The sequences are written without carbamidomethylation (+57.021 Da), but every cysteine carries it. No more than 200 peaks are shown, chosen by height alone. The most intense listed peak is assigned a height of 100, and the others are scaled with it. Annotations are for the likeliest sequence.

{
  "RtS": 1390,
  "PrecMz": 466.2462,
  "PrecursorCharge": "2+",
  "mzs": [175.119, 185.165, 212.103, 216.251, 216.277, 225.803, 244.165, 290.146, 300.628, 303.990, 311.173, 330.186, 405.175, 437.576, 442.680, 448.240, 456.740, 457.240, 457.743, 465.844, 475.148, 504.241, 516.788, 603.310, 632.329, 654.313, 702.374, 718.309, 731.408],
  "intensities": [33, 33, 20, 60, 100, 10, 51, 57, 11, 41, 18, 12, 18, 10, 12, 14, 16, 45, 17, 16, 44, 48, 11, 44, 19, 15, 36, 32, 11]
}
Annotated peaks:
290.146,y2
504.241,y4
457.240,prec-H2O 2+
603.310,y5
702.374,y6
175.119,y1
212.103,b2-H2O
405.175,y3
311.173,b3-H2O
457.743,prec-H2O 2+ isotope
Top hit: QTVVVDDR (confidence 0.99)
PTMs: none | Molecular formula: C38H66N12O15 | Calculated mass: 930.4771 Da | Mass error: +0.8 ppm | Backbone bonds with an ion: 6 of 7 | Protein's organism: Danio rerio | Stretches of unproven order: Q1-T2

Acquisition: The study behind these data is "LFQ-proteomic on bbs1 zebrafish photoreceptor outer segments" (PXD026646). Source species: Danio rerio. Experimental condition: material: photoreceptor outer segments (retina); genotype: wild type sibling; time: adult, 5 months; extract: sucrose gradient enriched outer segments. Cleavage enzyme: trypsin. Spectra were acquired by HCD fragmentation; the instrument was Q Exactive HF.